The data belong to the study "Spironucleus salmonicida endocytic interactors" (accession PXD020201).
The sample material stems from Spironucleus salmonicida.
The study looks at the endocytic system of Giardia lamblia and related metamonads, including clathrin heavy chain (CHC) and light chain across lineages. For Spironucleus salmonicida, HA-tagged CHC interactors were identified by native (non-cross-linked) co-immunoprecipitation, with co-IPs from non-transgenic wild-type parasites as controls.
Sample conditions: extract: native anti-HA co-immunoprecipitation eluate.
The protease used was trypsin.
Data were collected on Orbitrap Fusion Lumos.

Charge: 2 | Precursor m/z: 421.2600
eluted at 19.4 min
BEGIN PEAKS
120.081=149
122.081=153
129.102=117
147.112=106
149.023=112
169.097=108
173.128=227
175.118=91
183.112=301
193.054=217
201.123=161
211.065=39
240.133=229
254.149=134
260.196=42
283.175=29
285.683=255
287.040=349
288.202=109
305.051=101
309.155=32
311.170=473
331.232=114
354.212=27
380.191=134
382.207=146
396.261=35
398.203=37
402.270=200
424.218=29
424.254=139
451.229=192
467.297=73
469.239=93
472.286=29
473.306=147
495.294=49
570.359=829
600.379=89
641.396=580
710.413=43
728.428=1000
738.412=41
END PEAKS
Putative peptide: ISAPAAAIK, probability 0.99
Mass error: -1.7 ppm
Share of listed intensity explained: 69%
Cleavages seen: 8 of 8
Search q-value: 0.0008
Protein match: Actin (SS50377_12745, V6LRP2)
Protein positions: 109-117
Organism: Spironucleus salmonicida
Neutral mass: 840.505 Da
Marked peaks:
BEGIN PEAKS
120.081=149 [unassigned]
122.081=153 [unassigned]
129.102=117 [y1-H2O]
147.112=106 [y1]
149.023=112 [unassigned]
169.097=108 [AP internal]
173.128=227 [a2]
175.118=91 [unassigned]
183.112=301 [b2-H2O]
193.054=217 [unassigned]
201.123=161 [b2]
211.065=39 [unassigned]
240.133=229 [APA internal]
254.149=134 [b3-H2O]
260.196=42 [y2]
283.175=29 [unassigned]
285.683=255 [y6++]
287.040=349 [unassigned]
288.202=109 [unassigned]
305.051=101 [unassigned]
309.155=32 [unassigned]
311.170=473 [APAA internal]
331.232=114 [y3]
354.212=27 [unassigned]
380.191=134 [unassigned]
382.207=146 [unassigned]
396.261=35 [unassigned]
398.203=37 [unassigned]
402.270=200 [y4]
424.218=29 [unassigned]
424.254=139 [PAAAI internal]
451.229=192 [unassigned]
467.297=73 [unassigned]
469.239=93 [unassigned]
472.286=29 [unassigned]
473.306=147 [y5]
495.294=49 [unassigned]
570.359=829 [y6]
600.379=89 [unassigned]
641.396=580 [y7]
710.413=43 [y8-H2O]
728.428=1000 [y8]
738.412=41 [unassigned]
END PEAKS